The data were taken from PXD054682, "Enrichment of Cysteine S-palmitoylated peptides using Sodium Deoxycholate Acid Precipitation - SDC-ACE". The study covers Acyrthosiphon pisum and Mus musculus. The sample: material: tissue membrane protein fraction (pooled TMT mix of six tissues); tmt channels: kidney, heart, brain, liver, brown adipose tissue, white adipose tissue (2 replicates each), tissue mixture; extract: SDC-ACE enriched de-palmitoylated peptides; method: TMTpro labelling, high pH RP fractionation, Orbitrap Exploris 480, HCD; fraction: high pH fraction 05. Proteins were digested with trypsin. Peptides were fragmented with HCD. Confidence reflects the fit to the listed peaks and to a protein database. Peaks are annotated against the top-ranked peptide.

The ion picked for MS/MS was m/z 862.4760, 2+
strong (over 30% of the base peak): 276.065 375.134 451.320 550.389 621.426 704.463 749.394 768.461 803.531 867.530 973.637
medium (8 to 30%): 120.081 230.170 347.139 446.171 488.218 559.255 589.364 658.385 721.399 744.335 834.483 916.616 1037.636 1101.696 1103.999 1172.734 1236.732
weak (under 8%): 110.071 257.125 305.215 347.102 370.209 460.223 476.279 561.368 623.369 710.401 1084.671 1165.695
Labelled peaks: 451.320 [y(1)], 550.389 [y(2)], 621.426 [y(3)], 768.461 [y(4)], 867.530 [y(5)], 1037.636 [y(7)], 1165.695 [y(8)], 1236.732 [y(9)], 276.065 [b(2)], 375.134 [b(3)], 488.218 [b(4)], 559.255 [b(5)], 744.335 [b(7)], 704.463 [y(4)-CH4SO], 803.531 [y(5)-CH4SO], 916.616 [y(6)-CH4SO], 973.637 [y(7)-CH4SO], 1101.696 [y(8)-CH4SO], 1172.734 [y(9)-CH4SO], 347.139 [a(3)], 460.223 [a(4)], 257.125 [internal-AQG], 370.209 [internal-IAQG], 305.215 [intact tag]
Proposed peptides:
- C[Carbamidomethyl]DVIAQGIVM[Oxidation]AVK[TMTpro], secure
Theoretical neutral mass: 1722.9333 Da
Mass error: +2.4 ppm
Cleavages seen: 11 of 12
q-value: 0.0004
Protein's organism: Mus musculus
Neutral mass: 1722.937 Da
Order not shown by the fragments: C1-D2